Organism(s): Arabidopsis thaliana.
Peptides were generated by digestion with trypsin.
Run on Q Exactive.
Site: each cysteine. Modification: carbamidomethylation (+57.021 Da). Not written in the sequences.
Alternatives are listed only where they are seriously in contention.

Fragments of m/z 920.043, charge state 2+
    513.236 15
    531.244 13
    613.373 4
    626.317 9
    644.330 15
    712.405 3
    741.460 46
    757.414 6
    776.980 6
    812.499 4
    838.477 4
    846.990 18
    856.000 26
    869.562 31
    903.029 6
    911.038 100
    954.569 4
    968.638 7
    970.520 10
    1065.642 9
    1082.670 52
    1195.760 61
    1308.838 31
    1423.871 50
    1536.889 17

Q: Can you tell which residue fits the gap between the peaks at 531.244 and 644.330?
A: They sit 113.086 apart, and that matches leucine or isoleucine (L/I) (residue mass 113.084).

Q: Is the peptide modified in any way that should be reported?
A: The answer is no.

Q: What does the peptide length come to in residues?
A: Residues: 16.

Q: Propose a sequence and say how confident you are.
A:
1. ESAKDIINVKPLIDRK (99%)

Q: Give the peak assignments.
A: b_5-H2O (513.236), b_5 (531.244), b_6-H2O (626.317), b_6 (644.330), y_6 (741.460), b_7 (757.414), b_15-NH3++ (838.477), b_15++ (846.990), y_7 (869.562), parent-H2O++ (911.038), y_8 (968.638), b_9 (970.520), y_9-NH3 (1065.642), y_9 (1082.670), y_10 (1195.760), y_11 (1308.838), y_12 (1423.871), b_14 (1536.889)